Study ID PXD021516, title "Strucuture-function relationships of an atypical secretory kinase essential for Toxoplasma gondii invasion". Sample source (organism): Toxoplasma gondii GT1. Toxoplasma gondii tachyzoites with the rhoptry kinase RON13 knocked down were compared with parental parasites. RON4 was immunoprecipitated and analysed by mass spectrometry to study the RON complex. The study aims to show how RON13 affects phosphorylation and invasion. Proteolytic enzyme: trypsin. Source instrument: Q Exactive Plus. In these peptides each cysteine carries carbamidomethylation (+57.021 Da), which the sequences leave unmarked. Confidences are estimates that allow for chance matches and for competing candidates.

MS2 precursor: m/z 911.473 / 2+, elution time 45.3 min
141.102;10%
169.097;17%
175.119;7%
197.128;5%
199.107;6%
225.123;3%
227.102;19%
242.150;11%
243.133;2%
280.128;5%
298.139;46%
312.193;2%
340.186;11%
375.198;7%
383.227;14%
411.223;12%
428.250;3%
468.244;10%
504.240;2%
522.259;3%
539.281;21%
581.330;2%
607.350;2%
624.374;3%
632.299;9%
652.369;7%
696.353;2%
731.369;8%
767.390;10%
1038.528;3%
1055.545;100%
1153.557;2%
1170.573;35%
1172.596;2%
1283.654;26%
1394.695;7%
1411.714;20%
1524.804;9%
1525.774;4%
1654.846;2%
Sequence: APEIQIDPNLVQEAER [confident]
Molecular formula: C78H128N22O28
Intensity explained: 95%
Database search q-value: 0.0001
Protein match: GTP-binding nuclear protein (TGGT1_248340, S7V0L0)
Residues: 197-212
Species: Toxoplasma gondii
Order not shown by the fragments: A1-P2, P8-L10, A14-E15
Identified fragments: 175.119 (y1), 375.198 (y3), 504.240 (y4), 632.299 (y5), 731.369 (y6), 1055.545 (y9), 1170.573 (y10), 1283.654 (y11), 1411.714 (y12), 1524.804 (y13), 169.097 (b2), 298.139 (b3), 411.223 (b4), 539.281 (b5), 652.369 (b6), 767.390 (b7), 1038.528 (y9-NH3), 1394.695 (y12-NH3), 280.128 (b3-H2O), 522.259 (b5-NH3), 141.102 (a2), 383.227 (a4), 624.374 (a6), 199.107 (PE-CO internal), 225.123 (EI-H2O internal), 227.102 (PE internal), 242.150 (IQ internal), 243.133 (EI internal), 340.186 (PEI internal), 468.244 (PEIQ internal), 581.330 (PEIQI internal), 696.353 (PEIQID internal)